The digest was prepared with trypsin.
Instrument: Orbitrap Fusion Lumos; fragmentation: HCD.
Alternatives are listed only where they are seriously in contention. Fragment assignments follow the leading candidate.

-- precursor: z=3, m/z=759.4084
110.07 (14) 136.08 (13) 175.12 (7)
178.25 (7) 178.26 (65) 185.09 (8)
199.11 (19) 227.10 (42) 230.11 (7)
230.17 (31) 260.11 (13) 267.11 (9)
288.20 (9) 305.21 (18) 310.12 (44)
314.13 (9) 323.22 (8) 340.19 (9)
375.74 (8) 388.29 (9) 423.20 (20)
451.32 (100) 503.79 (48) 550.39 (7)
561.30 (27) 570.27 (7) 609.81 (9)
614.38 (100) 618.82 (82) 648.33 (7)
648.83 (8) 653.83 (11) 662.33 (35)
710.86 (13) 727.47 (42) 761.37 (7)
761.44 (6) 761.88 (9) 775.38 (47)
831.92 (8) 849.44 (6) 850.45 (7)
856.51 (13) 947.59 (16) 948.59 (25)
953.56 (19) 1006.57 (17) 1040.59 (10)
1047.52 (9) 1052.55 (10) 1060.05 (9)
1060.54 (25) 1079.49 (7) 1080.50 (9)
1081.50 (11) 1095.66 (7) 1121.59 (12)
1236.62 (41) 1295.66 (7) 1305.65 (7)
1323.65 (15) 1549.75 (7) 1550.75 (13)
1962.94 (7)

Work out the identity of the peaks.
136.08: imm Y | 185.09: SP internal | 199.11: PE-CO internal | 227.10: PE internal | 305.21: cleaved tag | 314.13: SPE internal | 340.19: PEI internal | 451.32: y1 | 503.79: b6^2 | 561.30: b7^2 | 609.81: b8-H2O^2 | 614.38: y2 | 618.82: b8^2 | 662.33: b9^2 | 710.86: b10^2 | 727.47: y3 | 775.38: b11^2 | 831.92: b12^2 | 856.51: y4 | 953.56: y5 | 1006.57: b6 | 1040.59: y6 | 1121.59: b7 | 1236.62: b8 | 1295.66: a9 | 1305.65: b9-H2O | 1323.65: b9 | 1549.75: b11 | 1550.75: b11+i

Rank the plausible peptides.
[TMTpro]-RSMVLDDDSPEIYK[TMTpro] [99%]